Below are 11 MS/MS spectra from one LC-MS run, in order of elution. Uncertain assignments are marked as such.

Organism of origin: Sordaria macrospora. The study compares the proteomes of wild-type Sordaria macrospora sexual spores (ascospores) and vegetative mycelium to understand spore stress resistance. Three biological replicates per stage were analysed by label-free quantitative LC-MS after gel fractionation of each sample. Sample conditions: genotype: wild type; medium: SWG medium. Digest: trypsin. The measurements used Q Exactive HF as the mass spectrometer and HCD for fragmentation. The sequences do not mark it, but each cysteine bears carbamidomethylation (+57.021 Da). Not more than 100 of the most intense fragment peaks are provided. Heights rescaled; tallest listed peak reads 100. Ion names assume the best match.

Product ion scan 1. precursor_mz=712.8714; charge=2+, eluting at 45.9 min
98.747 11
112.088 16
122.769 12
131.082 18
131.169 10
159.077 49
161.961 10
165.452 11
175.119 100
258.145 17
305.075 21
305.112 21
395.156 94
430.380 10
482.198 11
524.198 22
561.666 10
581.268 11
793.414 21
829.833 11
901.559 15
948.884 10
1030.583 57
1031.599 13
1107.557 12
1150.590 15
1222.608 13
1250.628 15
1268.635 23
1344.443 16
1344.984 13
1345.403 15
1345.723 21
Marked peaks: 112.09 -> imm(R-NH3), 131.08 -> a2+, 159.08 -> b2+, 175.12 -> y1+, 258.15 -> b3+, 395.16 -> b4+, 524.20 -> b5+, 901.56 -> y9+, 1030.58 -> y10+, 1250.63 -> b13+
Peptide call: SAVDEIVLVGGSTR + a sodium ion in place of a proton (+21.982 Da) (site open) 0.35

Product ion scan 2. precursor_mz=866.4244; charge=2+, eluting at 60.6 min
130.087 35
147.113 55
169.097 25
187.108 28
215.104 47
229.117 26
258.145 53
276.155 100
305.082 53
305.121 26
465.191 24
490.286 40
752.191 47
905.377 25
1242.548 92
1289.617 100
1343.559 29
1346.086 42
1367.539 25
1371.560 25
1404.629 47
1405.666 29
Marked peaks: 130.09 -> y1-NH3+, 147.11 -> y1+, 187.11 -> a2+, 215.10 -> b2+, 229.12 -> internal DI, 258.15 -> y2-H2O+, 276.16 -> y2+, 490.29 -> y4+, 905.38 -> y7+, 1242.55 -> b11+, 1289.62 -> y11+, 1404.63 -> y12+
Peptide call: VDIDTGIIDYDTLEK, carrying a sodium ion in place of a proton (+21.982 Da) at an undetermined site 0.90
Organism: Sordaria macrospora

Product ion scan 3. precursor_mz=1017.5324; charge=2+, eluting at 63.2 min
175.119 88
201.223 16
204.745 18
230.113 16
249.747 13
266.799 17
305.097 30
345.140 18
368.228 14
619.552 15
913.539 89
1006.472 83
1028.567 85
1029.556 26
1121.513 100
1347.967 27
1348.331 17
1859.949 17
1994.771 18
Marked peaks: 175.12 -> y1+, 230.11 -> b2+, 345.14 -> b3+, 368.23 -> y3-NH3+, 913.54 -> y8+, 1006.47 -> b9+, 1028.57 -> y9+, 1121.51 -> b10+, 1859.95 -> b17+
Peptide call: TQDIQLVADDLTVTNPIR, carrying a sodium ion in place of a proton (+21.982 Da) at an undetermined site 0.40

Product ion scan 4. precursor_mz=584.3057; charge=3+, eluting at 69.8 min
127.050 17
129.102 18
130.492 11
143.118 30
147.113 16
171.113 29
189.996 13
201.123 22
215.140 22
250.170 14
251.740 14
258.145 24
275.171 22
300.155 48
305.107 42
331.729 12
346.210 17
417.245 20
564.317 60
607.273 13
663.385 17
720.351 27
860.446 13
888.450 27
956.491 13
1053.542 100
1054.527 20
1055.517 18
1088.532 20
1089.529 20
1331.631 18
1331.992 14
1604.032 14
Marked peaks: 129.10 -> y1-H2O+, 147.11 -> y1+, 258.15 -> y2-NH3+, 275.17 -> y2+, 300.16 -> internal GIE, 346.21 -> y3+, 417.25 -> y4+, 564.32 -> y5+, 607.27 -> b6+, 663.39 -> y6+, 720.35 -> b7+, 888.45 -> b9+, 1088.53 -> b11+, 1089.53 -> b11+ 13C
Peptide call: GDLGIEIPAAEVFAAQK plus a sodium ion in place of a proton (+21.982 Da), site not determined 0.90
Organism: Sordaria macrospora

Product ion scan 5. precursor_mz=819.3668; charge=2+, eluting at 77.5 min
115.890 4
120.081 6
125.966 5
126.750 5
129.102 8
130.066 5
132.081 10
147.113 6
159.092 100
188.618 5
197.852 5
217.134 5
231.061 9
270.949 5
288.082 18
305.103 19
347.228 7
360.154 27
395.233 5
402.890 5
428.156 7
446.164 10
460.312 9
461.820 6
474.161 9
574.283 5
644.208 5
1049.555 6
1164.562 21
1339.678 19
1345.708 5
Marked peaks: 120.08 -> imm(F), 129.10 -> y1-H2O+, 147.11 -> y1+, 159.09 -> imm(W), 231.06 -> b2+, 288.08 -> b3+, 347.23 -> y3+, 360.15 -> internal PFD, 446.16 -> a4+, 460.31 -> y4+, 474.16 -> b4+, 574.28 -> y10-NH3++, 1049.56 -> y9+
Peptide call: [Formyl]-SDGWDTEPFDLTVK 0.80; else S[Formyl]DGWDTEPFDLTVK 0.05
Organism: Sordaria macrospora

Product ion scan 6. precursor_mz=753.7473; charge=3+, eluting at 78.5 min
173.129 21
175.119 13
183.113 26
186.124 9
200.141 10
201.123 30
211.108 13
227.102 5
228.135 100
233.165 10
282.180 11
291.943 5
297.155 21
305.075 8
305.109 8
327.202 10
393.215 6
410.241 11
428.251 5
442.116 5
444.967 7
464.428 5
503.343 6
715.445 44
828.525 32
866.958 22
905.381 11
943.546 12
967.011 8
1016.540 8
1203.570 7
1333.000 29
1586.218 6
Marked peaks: 173.13 -> internal VT-CO, 175.12 -> y1+, 183.11 -> internal VT-H2O, 200.14 -> a2+, 201.12 -> internal VT, 211.11 -> b2-NH3+, 228.14 -> b2+, 327.20 -> b3+, 410.24 -> b4-H2O+, 428.25 -> b4+, 715.45 -> y7+, 828.53 -> y8+, 866.96 -> y16++, 943.55 -> y9+, 967.01 -> y18++, 1016.54 -> y19++, 1203.57 -> b11+
Peptide call: INVTVPEAVEEIDIGGVTLIR plus a sodium ion in place of a proton (+21.982 Da), site not determined 0.40

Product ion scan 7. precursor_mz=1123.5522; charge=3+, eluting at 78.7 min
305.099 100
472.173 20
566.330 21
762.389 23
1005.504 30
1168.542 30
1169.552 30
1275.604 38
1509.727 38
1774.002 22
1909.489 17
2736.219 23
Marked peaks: 566.33 -> b5+, 762.39 -> y6+, 1005.50 -> y8+, 1168.54 -> y9+, 1169.55 -> y9+ 13C, 1275.60 -> b11+, 1509.73 -> y13+
Peptide call: IPQNIYM[Oxidation]IGDNPASDIVGGNLYGWNTCLVR with an M+2 precursor 0.60

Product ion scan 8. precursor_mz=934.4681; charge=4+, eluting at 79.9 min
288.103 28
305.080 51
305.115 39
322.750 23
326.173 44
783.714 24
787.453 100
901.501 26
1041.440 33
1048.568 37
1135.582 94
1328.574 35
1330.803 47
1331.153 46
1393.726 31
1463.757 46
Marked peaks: 787.45 -> y7+, 901.50 -> y8+, 1041.44 -> b10+, 1048.57 -> y9+, 1135.58 -> y10+, 1328.57 -> b13+, 1463.76 -> y14+
Peptide call: NDGNPATHSFVTSPDLVVAM[Oxidation]SIAGSLSFNPLTDTLK with an M+2 precursor 0.60

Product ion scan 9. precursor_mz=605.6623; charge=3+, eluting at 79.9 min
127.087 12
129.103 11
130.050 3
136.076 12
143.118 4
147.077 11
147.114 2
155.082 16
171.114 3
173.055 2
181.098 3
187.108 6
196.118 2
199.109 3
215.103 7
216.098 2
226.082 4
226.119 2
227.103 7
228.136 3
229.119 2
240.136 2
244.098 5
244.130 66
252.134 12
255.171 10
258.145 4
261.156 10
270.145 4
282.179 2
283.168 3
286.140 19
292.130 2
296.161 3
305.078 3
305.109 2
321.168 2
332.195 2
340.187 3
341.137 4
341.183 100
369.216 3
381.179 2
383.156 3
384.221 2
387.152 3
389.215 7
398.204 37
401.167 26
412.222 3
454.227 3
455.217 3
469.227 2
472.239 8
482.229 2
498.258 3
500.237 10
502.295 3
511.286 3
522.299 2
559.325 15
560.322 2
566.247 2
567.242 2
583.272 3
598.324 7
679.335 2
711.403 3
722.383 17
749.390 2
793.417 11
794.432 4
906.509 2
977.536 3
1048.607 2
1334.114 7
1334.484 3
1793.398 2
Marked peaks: 129.10 -> y1-H2O+, 136.08 -> imm(Y), 147.11 -> y1+, 228.14 -> internal GLG, 244.13 -> y2-NH3+, 252.13 -> internal PTA-H2O, 255.17 -> b2+, 261.16 -> y2+, 270.15 -> internal PTA, 292.13 -> internal AYG, 332.20 -> y3+, 341.18 -> internal PTAA, 369.22 -> b3+, 389.22 -> y4+, 412.22 -> internal PTAAA, 498.26 -> b4+, 502.30 -> y5+, 559.33 -> y6+, 560.32 -> y12++, 679.34 -> b6-NH3+, 722.38 -> y7+, 749.39 -> b7-H2O+, 793.42 -> y8+, 906.51 -> y9+, 977.54 -> y10+
Peptide call: [Formyl]-IINEPTAAAIAYGLGANK 0.90
PTMs: formylation on the N-terminus
Matched intensity: 52%
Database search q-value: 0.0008
Organism: Sordaria macrospora

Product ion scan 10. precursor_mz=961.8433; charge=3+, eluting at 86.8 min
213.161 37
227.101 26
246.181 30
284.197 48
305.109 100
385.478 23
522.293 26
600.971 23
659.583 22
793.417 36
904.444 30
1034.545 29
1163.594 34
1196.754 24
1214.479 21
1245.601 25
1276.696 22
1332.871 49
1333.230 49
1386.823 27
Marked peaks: 213.16 -> b2+, 246.18 -> y2+, 284.20 -> b3+, 522.29 -> y4+, 793.42 -> y7+, 904.44 -> y8-NH3+, 1034.55 -> y9+, 1163.59 -> y10+, 1276.70 -> y11+
Peptide call: IVAVYDLGGGTFDISVLEIQN[Deamidated]GVFEVK 0.85
PTMs: deamidation on N21
Matched intensity: 43%
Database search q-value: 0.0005
Organism: Sordaria macrospora

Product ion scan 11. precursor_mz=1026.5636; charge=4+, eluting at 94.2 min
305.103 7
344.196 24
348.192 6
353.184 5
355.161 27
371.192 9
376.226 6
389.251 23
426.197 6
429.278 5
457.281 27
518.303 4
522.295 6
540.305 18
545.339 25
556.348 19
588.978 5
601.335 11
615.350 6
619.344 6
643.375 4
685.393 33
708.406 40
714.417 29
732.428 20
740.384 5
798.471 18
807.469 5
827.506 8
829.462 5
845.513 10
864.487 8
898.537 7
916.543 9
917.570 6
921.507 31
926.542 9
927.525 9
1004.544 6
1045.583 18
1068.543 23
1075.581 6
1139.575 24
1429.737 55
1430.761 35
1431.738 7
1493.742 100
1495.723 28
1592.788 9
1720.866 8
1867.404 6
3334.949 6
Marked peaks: 344.20 -> internal PVF, 348.19 -> internal LYA, 353.18 -> internal EIQ-H2O, 355.16 -> internal PEQ, 371.19 -> internal EIQ, 376.23 -> b3+, 389.25 -> y3+, 426.20 -> internal PEQA, 457.28 -> internal PVFL, 518.30 -> b5+, 540.31 -> internal PSLLE, 545.34 -> y5+, 556.35 -> internal PVFLV, 601.34 -> b6-H2O+, 619.34 -> b6+, 685.39 -> internal PVFLVE, 708.41 -> y6+, 714.42 -> b7-H2O+, 732.43 -> b7+, 807.47 -> y7+, 827.51 -> b8-H2O+, 845.51 -> b8+, 864.49 -> y8+, 898.54 -> b9-H2O+, 916.54 -> b9+, 921.51 -> y9+, 1004.54 -> y10-CH4SO+, 1045.58 -> b10+, 1068.54 -> y10+, 1075.58 -> y11-CH4SO+, 1139.58 -> y11+, 1429.74 -> y14-CH4SO+, 1493.74 -> y14+, 1592.79 -> y15+, 1720.87 -> y16+
Peptide call: VLYAATLLAEPSLLEPVFLVEIQVPEQAM[Oxidation]GGVYGVLTR with an M+1 precursor 0.90
PTMs: oxidation on M29
Matched intensity: 80%
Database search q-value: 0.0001
Organism: Sordaria macrospora